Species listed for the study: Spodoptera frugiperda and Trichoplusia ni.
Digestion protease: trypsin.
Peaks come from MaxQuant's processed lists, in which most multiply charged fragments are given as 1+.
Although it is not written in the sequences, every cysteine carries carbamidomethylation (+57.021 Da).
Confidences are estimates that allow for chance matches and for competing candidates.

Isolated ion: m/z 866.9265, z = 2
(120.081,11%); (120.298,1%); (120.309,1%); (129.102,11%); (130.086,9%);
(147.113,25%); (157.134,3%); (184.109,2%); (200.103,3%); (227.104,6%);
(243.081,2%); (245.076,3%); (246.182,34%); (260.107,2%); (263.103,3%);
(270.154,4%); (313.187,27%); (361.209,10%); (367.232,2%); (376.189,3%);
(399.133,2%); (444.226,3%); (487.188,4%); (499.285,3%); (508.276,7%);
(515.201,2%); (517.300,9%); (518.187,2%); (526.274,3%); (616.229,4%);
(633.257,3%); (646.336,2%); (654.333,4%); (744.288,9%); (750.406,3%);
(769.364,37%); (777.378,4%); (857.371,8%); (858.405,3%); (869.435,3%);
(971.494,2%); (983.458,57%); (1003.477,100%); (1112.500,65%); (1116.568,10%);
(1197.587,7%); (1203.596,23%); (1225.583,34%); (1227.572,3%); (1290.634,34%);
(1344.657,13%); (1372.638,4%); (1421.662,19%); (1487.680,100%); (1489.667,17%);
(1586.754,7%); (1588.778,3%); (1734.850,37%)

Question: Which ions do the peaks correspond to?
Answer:
- y1 +K, 147.11
- y2 +V, 246.18
- y3 +D, 361.21
- y4 +F, 508.28
- y6 +EL, 750.41
- b2 +(+42.01)-AR, 270.15
- b4 +QQ, 526.27
- b5 +Q, 654.33
- b6 +D, 769.36
- b8 +VD, 983.46
- b9 +E, 1112.50
- b10 +L, 1225.58
- b12 +FD, 1487.68
- b13 +V, 1586.75
- y1-18, 129.10
- y1-17, 130.09
- a10, 1197.59
- DE internal, 245.08
- FD internal, 263.10
- LFD internal, 376.19
- imm F, 120.08

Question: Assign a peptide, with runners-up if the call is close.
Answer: (+42.01)-ARQQQDVDELFDVK
Assignment confidence: 0.99